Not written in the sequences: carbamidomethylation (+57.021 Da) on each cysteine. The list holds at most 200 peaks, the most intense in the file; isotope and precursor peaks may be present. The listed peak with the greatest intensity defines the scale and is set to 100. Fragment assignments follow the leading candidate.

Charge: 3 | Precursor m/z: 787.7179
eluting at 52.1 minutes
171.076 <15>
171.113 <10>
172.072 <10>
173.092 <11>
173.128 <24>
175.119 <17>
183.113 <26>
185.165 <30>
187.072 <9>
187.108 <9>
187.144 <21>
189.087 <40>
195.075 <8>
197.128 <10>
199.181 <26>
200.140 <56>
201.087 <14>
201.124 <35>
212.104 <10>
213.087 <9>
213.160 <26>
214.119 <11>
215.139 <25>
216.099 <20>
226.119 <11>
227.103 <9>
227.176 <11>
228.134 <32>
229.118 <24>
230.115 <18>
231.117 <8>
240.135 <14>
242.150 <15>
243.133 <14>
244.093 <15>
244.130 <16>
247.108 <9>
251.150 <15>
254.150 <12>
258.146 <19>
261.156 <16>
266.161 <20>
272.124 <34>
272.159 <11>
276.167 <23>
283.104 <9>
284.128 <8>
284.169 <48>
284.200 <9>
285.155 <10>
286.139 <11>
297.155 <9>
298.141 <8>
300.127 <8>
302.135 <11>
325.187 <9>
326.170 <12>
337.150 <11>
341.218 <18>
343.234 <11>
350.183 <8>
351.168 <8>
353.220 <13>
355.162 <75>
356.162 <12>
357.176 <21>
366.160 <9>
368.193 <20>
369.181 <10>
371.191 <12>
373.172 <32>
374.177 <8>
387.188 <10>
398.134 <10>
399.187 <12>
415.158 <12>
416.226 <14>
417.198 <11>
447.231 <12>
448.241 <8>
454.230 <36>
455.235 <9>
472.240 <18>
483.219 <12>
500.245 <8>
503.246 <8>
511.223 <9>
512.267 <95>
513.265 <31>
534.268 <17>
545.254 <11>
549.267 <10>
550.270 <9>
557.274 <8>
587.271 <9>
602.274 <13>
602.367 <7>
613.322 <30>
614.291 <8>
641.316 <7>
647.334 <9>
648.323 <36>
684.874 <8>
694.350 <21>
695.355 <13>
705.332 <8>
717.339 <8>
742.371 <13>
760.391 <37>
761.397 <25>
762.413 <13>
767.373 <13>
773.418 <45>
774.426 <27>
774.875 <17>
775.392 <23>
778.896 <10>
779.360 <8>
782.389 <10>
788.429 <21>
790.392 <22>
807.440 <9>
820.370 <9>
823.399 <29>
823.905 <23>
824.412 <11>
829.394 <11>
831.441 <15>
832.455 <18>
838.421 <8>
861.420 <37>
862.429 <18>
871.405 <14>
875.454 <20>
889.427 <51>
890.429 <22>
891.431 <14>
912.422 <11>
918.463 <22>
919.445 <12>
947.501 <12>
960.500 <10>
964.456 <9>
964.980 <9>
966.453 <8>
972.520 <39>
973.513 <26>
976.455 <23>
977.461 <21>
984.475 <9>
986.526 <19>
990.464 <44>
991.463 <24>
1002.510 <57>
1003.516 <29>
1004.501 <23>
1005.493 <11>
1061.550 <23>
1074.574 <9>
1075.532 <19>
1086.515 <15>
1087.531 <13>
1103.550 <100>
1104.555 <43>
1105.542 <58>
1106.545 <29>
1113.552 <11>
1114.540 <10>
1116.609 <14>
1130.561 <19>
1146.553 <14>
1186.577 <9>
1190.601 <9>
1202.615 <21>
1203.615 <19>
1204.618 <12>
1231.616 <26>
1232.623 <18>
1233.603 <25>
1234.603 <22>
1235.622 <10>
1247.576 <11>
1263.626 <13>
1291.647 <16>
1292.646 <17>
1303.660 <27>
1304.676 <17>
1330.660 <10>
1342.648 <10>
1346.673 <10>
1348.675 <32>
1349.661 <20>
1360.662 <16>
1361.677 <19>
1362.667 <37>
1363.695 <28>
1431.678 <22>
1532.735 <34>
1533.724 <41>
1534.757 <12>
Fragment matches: b(2)-H2O = 171.076, b(2) = 189.087, internal-GIT-H2O = 254.150, y(2)-H2O = 266.161, internal-GIT = 272.159, y(2) = 284.169, internal-NGI = 285.155, internal-TAE = 302.135, internal-LDQ = 357.176, internal-PMH = 366.160, internal-QLE = 371.191, b(4)-H2O = 399.187, internal-DQNG = 415.158, b(4) = 417.198, internal-ETQL = 472.240, y(4) = 512.267, y(4) 13C = 513.265, b(5) = 545.254, y(9)-NH3²⁺ = 557.274, y(5) = 613.322, y(6)-H2O = 742.371, y(6) = 760.391, y(6) 13C = 761.397, b(8) = 829.394, y(7)-H2O = 871.405, y(7) = 889.427, y(7) 13C = 890.429, y(7) 13C2 = 891.431, y(17)-NH3²⁺ = 964.456, b(10)-NH3 = 984.475, y(8) = 1002.510, y(8) 13C = 1003.516, y(9)-NH3 = 1113.552, y(9) = 1130.561, y(10) = 1231.616, y(10) 13C = 1232.623, y(11)-H2O = 1342.648, y(11) = 1360.662, y(11) 13C = 1361.677, y(12) = 1431.678, y(13) = 1532.735
Hits:
- STLDQNGITAETQLEFTPMHK (prob. 0.99)
PTMs: none | Cleavages seen: 14 of 20 | Order taken from the database: S1-T2, L3-D4, N6-I8, P18-M19, H20-K21
Probably mixed in: IVASVTEDITEIER (2+, m/z 787.92): y(1) = 175.119, b(2) = 213.160, b(3) = 284.200, y(5) = 647.334, y(7) = 875.454, y(9) = 1105.542, y(11) = 1291.647

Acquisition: The proteins were cleaved with trypsin. Tandem mass spectra were obtained by HCD.